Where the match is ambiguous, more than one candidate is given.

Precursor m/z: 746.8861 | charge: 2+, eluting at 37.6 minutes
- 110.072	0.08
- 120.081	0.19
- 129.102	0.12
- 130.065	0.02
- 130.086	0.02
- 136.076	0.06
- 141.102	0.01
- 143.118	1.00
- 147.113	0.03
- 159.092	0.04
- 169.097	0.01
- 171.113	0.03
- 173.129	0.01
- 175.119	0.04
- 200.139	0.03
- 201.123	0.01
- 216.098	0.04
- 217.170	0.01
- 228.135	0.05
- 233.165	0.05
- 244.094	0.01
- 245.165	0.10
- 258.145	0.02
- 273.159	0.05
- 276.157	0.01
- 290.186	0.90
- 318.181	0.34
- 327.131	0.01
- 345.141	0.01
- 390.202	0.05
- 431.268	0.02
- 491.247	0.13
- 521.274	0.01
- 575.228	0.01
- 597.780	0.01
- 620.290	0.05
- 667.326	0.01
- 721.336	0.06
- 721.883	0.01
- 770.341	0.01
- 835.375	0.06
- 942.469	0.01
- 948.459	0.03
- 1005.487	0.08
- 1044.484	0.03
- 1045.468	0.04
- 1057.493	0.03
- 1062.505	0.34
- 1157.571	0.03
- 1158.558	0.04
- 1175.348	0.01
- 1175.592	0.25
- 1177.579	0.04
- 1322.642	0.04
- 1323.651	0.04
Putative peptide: [+57.0215]-LFIGGLNTETNEK, probability 0.80
Precursor neutral mass: 1491.758 Da
Identified fragments:
| m/z | ion |
|---|---|
| 143.118 | a1 |
| 290.186 | a2 |
| 318.181 | b2 |
| 1062.505 | y10 |
| 1175.592 | y11 |
| 120.081 | F immonium |
| 491.247 | y4 |
| 129.102 | y1-H2O |
| 1005.487 | y9 |
| 835.375 | y7 |
| 721.336 | y6 |
| 390.202 | y3 |
| 228.135 | internal LN |
| 620.290 | y5 |
| 216.098 | internal NT |
| 1158.558 | y11-NH3 |
| 200.139 | internal LN-CO |
| 147.113 | y1 |
| 171.113 | b1 |
| 1044.484 | y10-H2O |
| 1157.571 | y11-H2O |
| 948.459 | y8 |
| 130.086 | y1-NH3 |
| 258.145 | y2-H2O |
| 431.268 | b3 |
| 345.141 | internal NTE |
| 244.094 | internal NE |
| 276.157 | y2 |
| 327.131 | internal NTE-H2O |

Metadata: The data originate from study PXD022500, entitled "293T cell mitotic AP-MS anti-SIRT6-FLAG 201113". This one is from Homo sapiens. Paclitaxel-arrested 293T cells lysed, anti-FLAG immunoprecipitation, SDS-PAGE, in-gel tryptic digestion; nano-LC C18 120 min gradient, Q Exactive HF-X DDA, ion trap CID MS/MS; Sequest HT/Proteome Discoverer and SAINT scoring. Sample details: strain: HEK293T; material: cells; treatment: paclitaxel (mitotic arrest); time: mitosis; medium: DMEM with 10% fetal bovine serum; extract: anti-FLAG immunoprecipitation, in-gel digest. Proteolytic enzyme: trypsin. MS2 fragmentation method: HCD.